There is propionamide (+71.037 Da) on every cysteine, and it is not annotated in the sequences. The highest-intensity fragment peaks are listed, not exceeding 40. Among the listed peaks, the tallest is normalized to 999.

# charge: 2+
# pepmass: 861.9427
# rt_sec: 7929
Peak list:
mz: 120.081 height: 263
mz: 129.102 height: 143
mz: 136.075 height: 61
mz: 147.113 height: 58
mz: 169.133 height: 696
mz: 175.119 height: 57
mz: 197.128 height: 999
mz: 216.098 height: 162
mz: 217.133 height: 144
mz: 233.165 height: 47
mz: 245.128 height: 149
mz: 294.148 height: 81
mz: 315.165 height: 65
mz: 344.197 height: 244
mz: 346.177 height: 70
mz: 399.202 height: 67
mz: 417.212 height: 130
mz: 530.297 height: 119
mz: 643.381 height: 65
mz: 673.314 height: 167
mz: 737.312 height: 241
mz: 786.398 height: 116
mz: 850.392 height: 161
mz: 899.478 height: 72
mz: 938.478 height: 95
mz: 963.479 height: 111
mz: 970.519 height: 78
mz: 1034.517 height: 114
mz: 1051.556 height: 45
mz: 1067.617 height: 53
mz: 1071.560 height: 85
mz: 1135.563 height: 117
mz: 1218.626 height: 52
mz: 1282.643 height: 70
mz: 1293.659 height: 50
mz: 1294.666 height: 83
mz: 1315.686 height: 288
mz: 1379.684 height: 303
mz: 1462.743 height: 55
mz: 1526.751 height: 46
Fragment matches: 147.113 y1; 294.148 y2; 737.312 y6; 850.392 y7; 963.479 y8; 1034.517 y9; 1135.563 y10; 1282.643 y11; 1379.684 y12; 1526.751 y13; 197.128 b2; 344.197 b3; 129.102 y1-H2O; 673.314 y6-CH4SO; 786.398 y7-CH4SO; 899.478 y8-CH4SO; 970.519 y9-CH4SO; 1071.560 y10-CH4SO; 1218.626 y11-CH4SO; 1315.686 y12-CH4SO; 169.133 a2; 217.133 int(FP-CO); 245.128 int(FP); 346.177 int(PFT); 417.212 int(PFTA); 530.297 int(PFTAI); 643.381 int(PFTAII); 120.081 imm(F)
Best candidate: PVFPFTAIIGQEEM(ox)K
Assignment confidence: firm
PTMs: oxidation on M14 | Molecular formula: C80H123N17O23S | Explained intensity: 86% | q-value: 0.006 | Measured neutral mass: 1721.871 Da

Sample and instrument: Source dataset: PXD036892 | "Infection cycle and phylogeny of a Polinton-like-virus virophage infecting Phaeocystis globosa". Peptides were generated by digestion with trypsin. For these spectra the fragmentation method was HCD.